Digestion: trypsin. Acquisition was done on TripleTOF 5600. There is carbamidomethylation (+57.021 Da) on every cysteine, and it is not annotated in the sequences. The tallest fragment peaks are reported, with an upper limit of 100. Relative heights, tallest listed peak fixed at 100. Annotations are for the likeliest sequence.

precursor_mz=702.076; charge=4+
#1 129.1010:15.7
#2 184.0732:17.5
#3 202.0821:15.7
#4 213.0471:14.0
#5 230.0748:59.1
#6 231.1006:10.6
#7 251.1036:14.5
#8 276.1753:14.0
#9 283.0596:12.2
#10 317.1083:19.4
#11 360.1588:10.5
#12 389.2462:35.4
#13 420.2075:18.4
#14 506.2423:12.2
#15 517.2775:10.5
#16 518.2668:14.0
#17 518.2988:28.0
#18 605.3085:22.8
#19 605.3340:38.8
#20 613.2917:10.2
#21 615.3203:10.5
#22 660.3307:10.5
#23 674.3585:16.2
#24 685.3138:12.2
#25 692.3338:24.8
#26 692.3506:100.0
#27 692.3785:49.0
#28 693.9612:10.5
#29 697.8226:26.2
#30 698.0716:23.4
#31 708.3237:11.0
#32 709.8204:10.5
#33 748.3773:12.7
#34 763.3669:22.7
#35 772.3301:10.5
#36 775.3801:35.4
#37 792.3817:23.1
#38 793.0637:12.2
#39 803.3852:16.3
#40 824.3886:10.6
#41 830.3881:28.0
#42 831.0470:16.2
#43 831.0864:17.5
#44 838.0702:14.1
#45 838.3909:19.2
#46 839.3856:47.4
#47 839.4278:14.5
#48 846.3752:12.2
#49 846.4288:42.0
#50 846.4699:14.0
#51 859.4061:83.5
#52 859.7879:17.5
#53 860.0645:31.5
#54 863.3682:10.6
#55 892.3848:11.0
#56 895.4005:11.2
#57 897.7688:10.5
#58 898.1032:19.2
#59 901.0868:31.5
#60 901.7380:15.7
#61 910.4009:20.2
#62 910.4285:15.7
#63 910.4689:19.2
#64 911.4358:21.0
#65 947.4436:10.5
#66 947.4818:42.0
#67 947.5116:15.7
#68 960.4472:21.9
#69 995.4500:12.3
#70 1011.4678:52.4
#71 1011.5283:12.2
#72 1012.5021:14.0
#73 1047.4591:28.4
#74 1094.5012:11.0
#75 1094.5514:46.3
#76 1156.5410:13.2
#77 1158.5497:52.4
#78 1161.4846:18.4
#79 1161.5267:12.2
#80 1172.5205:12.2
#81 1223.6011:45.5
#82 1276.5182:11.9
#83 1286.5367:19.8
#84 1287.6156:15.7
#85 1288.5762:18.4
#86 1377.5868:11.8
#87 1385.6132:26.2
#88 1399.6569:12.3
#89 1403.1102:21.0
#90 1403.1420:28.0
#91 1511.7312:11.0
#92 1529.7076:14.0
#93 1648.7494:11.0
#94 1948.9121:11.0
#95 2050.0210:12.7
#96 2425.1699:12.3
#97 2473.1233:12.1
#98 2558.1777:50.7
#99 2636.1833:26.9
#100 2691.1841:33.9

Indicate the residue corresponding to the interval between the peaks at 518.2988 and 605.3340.
Difference 87.0352, in line with serine (S) (residue mass 87.0320).

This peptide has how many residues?
Its length is 25 residues.

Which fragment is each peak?
389.2462 (y3 +LTR), 518.2988 (y4 +E), 605.3340 (y5 +S), 692.3506 (y6 +S), 839.3856 (y7 +M[Oxidation]), 420.2075 (y7^2), 910.4285 (y8 +A), 1011.4678 (y9 +T), 506.2423 (y9^2), 1158.5497 (y10 +F), 1529.7076 (y13 +NKE), 763.3669 (y20^3), 792.3817 (y21^3 +S), 830.3881 (y22^3 +N), 1288.5762 (y23^2 +S), 859.4061 (y23^3), 2691.1841 (y24 +D), 230.0748 (b2 +ND), 317.1083 (b3 +S), 1276.5182 (b12), 674.3585 (y6-18), 846.4288 (y8-64), 947.4818 (y9-64), 1094.5514 (y10-64), 1511.7312 (y13-18), 2558.1777 (y23-18), 213.0471 (b2-17), 202.0821 (a2), 697.8226 (prec-17^4), 698.0716 (prec-17^4+i)

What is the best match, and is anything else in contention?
{"NDSNSSTDRDALNKEFTAM[Oxidation]SSELTR": "very high"}

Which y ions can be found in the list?
y3, y4, y5, y6, y7, y8, y9, y10, y13, y20, y21, y22, y23 and y24.